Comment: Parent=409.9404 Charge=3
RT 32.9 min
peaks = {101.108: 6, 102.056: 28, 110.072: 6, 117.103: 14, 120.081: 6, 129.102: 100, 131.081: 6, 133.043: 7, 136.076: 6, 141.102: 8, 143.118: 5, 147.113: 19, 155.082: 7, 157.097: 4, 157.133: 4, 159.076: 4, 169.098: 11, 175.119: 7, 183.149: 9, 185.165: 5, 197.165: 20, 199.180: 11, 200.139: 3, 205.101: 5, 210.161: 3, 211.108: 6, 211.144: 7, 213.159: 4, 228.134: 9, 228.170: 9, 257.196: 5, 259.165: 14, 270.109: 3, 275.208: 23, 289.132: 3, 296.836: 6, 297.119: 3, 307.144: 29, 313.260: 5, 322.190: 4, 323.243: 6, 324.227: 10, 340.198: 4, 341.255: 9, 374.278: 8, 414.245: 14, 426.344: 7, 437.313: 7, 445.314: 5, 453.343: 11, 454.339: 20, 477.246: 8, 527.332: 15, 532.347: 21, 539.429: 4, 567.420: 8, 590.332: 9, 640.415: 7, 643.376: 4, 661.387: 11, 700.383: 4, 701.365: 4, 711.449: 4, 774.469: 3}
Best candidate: KVLILESAVKK - 99%
Mods: none | Monoisotopic mass: 1226.7962 Da | Precursor error: +2.6 ppm | Bond coverage: 9 of 10 | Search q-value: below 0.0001 | Measured neutral mass: 1226.799 Da
Peak assignments:
- 147.113: y1 +K
- 275.208: y2 +K
- 374.278: y3 +V
- 445.314: y4 +A
- 532.347: y5 +S
- 661.387: y6 +E
- 774.469: y7 +L
- 228.170: b2 +KV
- 341.255: b3 +L
- 454.339: b4 +I
- 567.420: b5 +L
- 129.102: y1-H2O
- 257.196: y2-H2O
- 643.376: y6-H2O
- 322.190: y6-H2O^2
- 210.161: b2-H2O
- 211.144: b2-NH3
- 323.243: b3-H2O
- 324.227: b3-NH3
- 437.313: b4-NH3
- 101.108: a1
- 313.260: a3
- 426.344: a4
- 539.429: a5
- 102.056: imm E

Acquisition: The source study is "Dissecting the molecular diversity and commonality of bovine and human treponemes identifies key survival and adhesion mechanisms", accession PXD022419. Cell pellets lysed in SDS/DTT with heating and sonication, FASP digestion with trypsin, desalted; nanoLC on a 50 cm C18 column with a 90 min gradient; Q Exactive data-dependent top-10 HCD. The sample: material: cell pellet. Digested with trypsin. Data were collected on Q Exactive.